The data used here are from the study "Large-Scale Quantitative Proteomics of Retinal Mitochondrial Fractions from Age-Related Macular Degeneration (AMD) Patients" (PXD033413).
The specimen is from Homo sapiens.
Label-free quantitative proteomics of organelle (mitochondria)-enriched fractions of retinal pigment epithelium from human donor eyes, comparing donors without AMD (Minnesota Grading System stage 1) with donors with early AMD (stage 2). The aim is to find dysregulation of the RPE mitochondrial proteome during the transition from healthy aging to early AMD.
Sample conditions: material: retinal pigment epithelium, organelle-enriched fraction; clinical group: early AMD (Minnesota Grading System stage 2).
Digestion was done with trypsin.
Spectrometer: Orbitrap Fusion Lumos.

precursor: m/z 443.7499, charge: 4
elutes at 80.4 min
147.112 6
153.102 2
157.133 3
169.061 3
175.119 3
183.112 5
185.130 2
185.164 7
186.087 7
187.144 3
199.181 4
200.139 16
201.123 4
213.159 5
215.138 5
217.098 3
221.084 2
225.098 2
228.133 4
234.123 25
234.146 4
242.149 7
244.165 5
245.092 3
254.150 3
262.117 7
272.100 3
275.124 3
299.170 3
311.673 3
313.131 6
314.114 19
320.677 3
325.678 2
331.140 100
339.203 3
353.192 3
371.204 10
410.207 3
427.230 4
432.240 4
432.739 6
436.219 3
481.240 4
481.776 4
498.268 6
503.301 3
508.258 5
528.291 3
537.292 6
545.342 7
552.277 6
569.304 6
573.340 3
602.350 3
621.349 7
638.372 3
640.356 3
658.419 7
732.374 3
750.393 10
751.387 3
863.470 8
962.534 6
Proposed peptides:
#1 ANLQAALQVLELHHSK | 99%
Mods: none | Chemical formula: C78H130N24O23 | Calculated mass: 1770.9741 Da | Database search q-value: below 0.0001 | Protein match: Vam6/Vps39-like protein (VPS39, Q96JC1) | Residues: 766-781 | Precursor neutral mass: 1770.970 Da
Identified fragments:
371.204	y3
750.393	y6
863.470	y7
621.349	y5
186.087	b2
147.112	y1
537.292	y9-NH3²⁺
498.268	b5
552.277	b6-NH3
962.534	y8
569.304	b6
508.258	y4
432.240	y7²⁺
481.240	b5-NH3
481.776	y8²⁺
427.230	b4
234.146	y2
353.192	y3-H2O
169.061	b2-NH3
732.374	y6-H2O
299.170	b3
602.350	y10²⁺
410.207	b4-NH3